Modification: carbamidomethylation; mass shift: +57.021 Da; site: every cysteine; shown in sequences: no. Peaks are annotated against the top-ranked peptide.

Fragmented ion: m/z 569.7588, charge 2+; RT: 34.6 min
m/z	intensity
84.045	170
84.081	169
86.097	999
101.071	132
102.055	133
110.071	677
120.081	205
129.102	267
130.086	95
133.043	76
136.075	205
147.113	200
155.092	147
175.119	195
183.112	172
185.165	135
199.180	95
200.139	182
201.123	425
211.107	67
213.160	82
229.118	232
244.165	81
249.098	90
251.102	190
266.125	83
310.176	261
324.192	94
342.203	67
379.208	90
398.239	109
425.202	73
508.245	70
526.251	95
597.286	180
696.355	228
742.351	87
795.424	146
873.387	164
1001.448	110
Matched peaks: 84.05 (Imm-E-H2O); 101.07 (Imm-Q); 102.06 (Imm-E); 110.07 (Imm-H); 120.08 (Imm-F); 175.12 (y1); 249.10 (b2-NH3); 266.13 (b2); 379.21 (y3); 742.35 (y6); 873.39 (y7); 1001.45 (y8)
Best match: HQMSFEGFR
Assignment confidence: 95%
Other contenders: nothing close
Chemical formula: C50H71N15O14S
Calculated monoisotopic mass: 1137.5026 Da
Mass error: +0.4 ppm
Matched intensity: 29%
Cleavages seen: 5 of 8
Stretches of unproven order: S4-E6, G7-F8

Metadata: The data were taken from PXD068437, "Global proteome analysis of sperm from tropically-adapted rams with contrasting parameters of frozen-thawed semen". Species of origin: Ovis aries. The proteins had been digested by trypsin. MS/MS acquired on Q Exactive Plus.